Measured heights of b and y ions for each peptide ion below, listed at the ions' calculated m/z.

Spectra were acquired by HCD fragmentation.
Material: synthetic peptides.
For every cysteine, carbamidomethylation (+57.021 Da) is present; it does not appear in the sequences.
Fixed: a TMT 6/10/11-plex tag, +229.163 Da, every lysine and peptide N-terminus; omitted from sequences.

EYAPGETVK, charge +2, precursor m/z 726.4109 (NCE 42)
359.213 100 b1+
376.276 50 y1+
430.258 1 y6++
475.344 12 y2+
522.276 56 b2+
576.392 12 y3+
593.313 31 b3+
690.366 1 b4+
705.434 3 y4+
747.387 3 b5+
762.456 6 y5+
859.509 26 y6+
876.430 5 b6+
930.546 5 y7+
977.478 3 b7+
1093.609 2 y8+

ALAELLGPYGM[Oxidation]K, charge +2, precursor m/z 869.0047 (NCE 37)
301.207 46 b1+
376.276 24 y1+
414.291 41 b2+
485.328 37 b3+
523.311 2 y2+
580.333 6 y3+
614.371 100 b4+
727.455 84 b5+
840.539 48 b6+
897.561 27 b7+
1010.554 7 y7+
1123.638 4 y8+
1157.677 5 b9+
1214.698 4 b10+
1252.681 3 y9+
1323.718 3 y10+
1436.802 1 y11+

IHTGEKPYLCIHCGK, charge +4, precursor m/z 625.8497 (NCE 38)
297.168 4 y3++
319.695 3 b4++
343.254 21 b1+
365.697 34 y4++
375.566 11 b6+++
376.276 28 y1+
384.216 5 b5++
407.917 7 b7+++
422.239 3 y5++
433.297 65 y2+
462.271 16 b8+++
480.313 13 b2+
499.966 10 b9+++
502.254 2 y6++
553.309 5 b10+++
558.796 2 y7++
562.845 37 b6++
581.361 4 b3+
593.328 100 y3+
611.371 3 b7++
636.690 4 b12+++
688.854 2 y9++
692.903 21 b8++
720.048 4 y14+++
730.387 29 y4+
749.445 20 b9++
767.425 7 b5+
829.460 34 b10++
843.471 7 y5+
886.003 8 b11++
1003.501 3 y6+

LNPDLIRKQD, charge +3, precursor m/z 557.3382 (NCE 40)
134.045 2 y1+
262.103 2 y2+
343.254 26 b1+
388.235 2 y4++
444.777 4 y5++
457.297 53 b2+
501.319 100 y6++
526.327 6 b7++
554.350 3 b3+
558.832 2 y7++
607.359 19 y8++
619.361 19 y3+
664.380 17 y9++
669.377 73 b4+
775.462 1 y4+
782.461 17 b5+
895.545 4 b6+
1001.630 2 y6+
1213.710 4 y8+

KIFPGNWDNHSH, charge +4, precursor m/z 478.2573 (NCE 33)
156.077 42 y1+
190.587 4 y3++
243.109 18 y2+
247.609 8 y4++
294.218 9 b1++
305.122 2 y5++
350.760 33 b2++
380.168 9 y3+
398.162 5 y6++
424.294 100 b3++
472.820 4 b4++
494.211 14 y4+
501.331 69 b5++
532.221 1 y9++
558.352 87 b6++
609.238 19 y5+
651.392 2 b7++
700.512 2 b2+
708.906 6 b8++
765.927 2 b9++
795.317 4 y6+
847.581 4 b3+

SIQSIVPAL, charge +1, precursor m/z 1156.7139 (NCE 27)
300.192 2 y3+
430.286 4 b2+
558.345 7 b3+
645.377 8 b4+
758.461 36 b5+
857.529 100 b6+
954.582 1 b7+
1025.619 6 b8+

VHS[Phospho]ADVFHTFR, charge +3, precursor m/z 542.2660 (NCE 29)
175.119 18 y1+
233.652 7 b2++
280.651 64 y4++
317.152 12 b3++
322.187 11 y2+
329.239 12 b1+
354.185 45 y5++
403.719 43 y6++
410.184 76 b5++
423.235 61 y3+
459.718 16 b6++
461.233 6 y7++
466.298 15 b2+
496.751 13 y8++
560.294 100 y4+
707.362 74 y5+
806.431 16 y6+
819.360 8 b5+
918.428 5 b6+
921.458 14 y7+

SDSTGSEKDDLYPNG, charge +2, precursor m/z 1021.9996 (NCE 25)
287.135 17 y3+
317.202 1 b1+
432.229 10 b2+
450.198 4 y4+
620.309 1 b4+
625.835 1 b8++
683.349 16 b9++
683.838 7 y10++
740.862 37 b10++
764.362 1 b6+
797.404 18 b11++
878.936 100 b12++
893.405 2 b7+
927.462 4 b13++
984.484 9 b14++
1150.594 2 y8+
1480.717 2 b10+
1593.801 2 b11+
1611.770 2 y13+
1756.864 4 b12+

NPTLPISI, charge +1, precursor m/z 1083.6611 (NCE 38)
219.134 4 y2+
344.213 100 b1+
429.271 11 y4+
441.266 19 b2+
542.314 100 b3+
655.398 40 b4+
752.450 3 b5+
865.534 3 b6+
952.567 1 b7+

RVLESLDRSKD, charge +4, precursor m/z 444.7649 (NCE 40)
134.045 24 y1+
193.639 62 b1++
243.174 9 b2++
299.716 13 b3++
364.237 47 b4++
367.722 86 y4++
400.242 26 b8+++
407.753 60 b5++
425.235 28 y5++
464.295 26 b6++
481.777 21 y6++
491.303 54 y2+
521.808 100 b7++
525.293 74 y7++
578.335 74 y3+
589.814 47 y8++
646.356 18 y9++
695.891 9 y10++
814.498 9 b5+

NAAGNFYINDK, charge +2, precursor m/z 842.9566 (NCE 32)
344.213 40 b1+
376.276 100 y1+
415.250 39 b2+
486.287 33 b3+
491.303 16 y2+
543.309 14 b4+
605.346 40 y3+
657.352 29 b5+
718.430 23 y4+
804.420 30 b6+
881.493 21 y5+
967.484 30 b7+
1028.561 12 y6+
1080.568 16 b8+
1142.604 6 y7+
1194.610 7 b9+
1199.626 19 y8+
1270.663 13 y9+
1309.637 27 b10+
1341.700 10 y10+

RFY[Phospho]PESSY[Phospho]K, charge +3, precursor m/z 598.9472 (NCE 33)
193.639 12 b1++
267.173 14 b2++
353.672 26 y3++
376.276 38 y1+
386.271 14 b1+
388.688 100 b3++
397.188 33 y4++
437.215 14 b4++
501.736 95 b5++
510.236 46 y6++
533.340 7 b2+
545.252 25 b6++
588.768 10 b7++
619.305 34 y2+
631.751 3 y7++
706.337 41 y3+
710.283 7 b8++
776.369 30 b3+
793.369 46 y4+
922.412 3 y5+
1002.465 8 b5+
1019.465 22 y6+

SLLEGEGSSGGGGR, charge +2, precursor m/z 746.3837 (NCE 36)
175.119 22 y1+
232.140 1 y2+
289.162 2 y3+
317.202 74 b1+
346.183 7 y4+
403.205 11 y5+
430.286 79 b2+
490.237 9 y6+
543.370 66 b3+
577.269 5 y7+
634.290 75 y8+
672.413 73 b4+
729.434 26 b5+
763.333 12 y9+
820.354 100 y10+
858.477 46 b6+
915.498 20 b7+
949.397 61 y11+
1002.531 18 b8+
1062.481 55 y12+
1089.562 13 b9+
1146.584 9 b10+
1175.565 40 y13+
1203.605 8 b11+
1260.627 9 b12+
1317.648 20 b13+

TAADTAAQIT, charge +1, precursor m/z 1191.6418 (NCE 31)
331.218 15 b1+
402.255 21 b2+
473.292 22 b3+
588.319 100 b4+
689.367 48 b5+
760.404 70 b6+
831.441 68 b7+
959.500 89 b8+
1072.584 29 b9+